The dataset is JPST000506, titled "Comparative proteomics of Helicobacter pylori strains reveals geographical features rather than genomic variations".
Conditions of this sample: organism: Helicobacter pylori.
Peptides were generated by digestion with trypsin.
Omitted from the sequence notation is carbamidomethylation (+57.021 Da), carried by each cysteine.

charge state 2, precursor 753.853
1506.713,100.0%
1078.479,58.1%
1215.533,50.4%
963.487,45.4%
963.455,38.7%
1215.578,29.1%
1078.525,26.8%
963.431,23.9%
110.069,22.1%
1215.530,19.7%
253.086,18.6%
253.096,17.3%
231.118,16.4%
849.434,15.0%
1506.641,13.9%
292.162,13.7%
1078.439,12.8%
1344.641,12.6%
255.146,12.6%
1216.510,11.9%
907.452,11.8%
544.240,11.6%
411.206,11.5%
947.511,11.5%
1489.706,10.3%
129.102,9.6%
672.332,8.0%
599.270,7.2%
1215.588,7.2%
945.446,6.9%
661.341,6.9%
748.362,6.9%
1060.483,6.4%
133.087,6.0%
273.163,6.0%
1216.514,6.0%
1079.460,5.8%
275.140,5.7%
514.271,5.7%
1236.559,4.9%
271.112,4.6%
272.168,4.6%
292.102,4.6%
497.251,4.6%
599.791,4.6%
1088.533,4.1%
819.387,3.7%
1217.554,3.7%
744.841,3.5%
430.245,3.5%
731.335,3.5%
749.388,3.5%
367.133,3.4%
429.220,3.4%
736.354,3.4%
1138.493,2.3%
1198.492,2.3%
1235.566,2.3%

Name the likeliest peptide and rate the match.
YKHDGGTSFNQPR
Match confidence: 0.99

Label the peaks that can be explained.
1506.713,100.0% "none"
1078.479,58.1% "y10"
1215.533,50.4% "y11"
963.487,45.4% "none"
963.455,38.7% "y9"
1215.578,29.1% "none"
1078.525,26.8% "none"
963.431,23.9% "none"
110.069,22.1% "H immonium"
1215.530,19.7% "none"
253.086,18.6% "none"
253.096,17.3% "none"
231.118,16.4% "none"
849.434,15.0% "y7"
1506.641,13.9% "none"
292.162,13.7% "b2"
1078.439,12.8% "none"
1344.641,12.6% "none"
255.146,12.6% "y2-17"
1216.510,11.9% "none"
907.452,11.8% "none"
544.240,11.6% "b4"
411.206,11.5% "b3-18"
947.511,11.5% "none"
1489.706,10.3% "none"
129.102,9.6% "none"
672.332,8.0% "y12^2"
599.270,7.2% "y11-18^2"
1215.588,7.2% "none"
945.446,6.9% "y9-18"
661.341,6.9% "y5"
748.362,6.9% "y6"
1060.483,6.4% "y10-18"
133.087,6.0% "none"
273.163,6.0% "none"
1216.514,6.0% "none"
1079.460,5.8% "none"
275.140,5.7% "b2-17"
514.271,5.7% "y4"
1236.559,4.9% "none"
271.112,4.6% "none"
272.168,4.6% "y2"
292.102,4.6% "none"
497.251,4.6% "y4-17"
599.791,4.6% "none"
1088.533,4.1% "none"
819.387,3.7% "none"
1217.554,3.7% "b11-18"
744.841,3.5% "p-18^2"
430.245,3.5% "none"
731.335,3.5% "y6-17"
749.388,3.5% "none"
367.133,3.4% "internal-HDGG"
429.220,3.4% "b3"
736.354,3.4% "none"
1138.493,2.3% "none"
1198.492,2.3% "y11-17"
1235.566,2.3% "b11"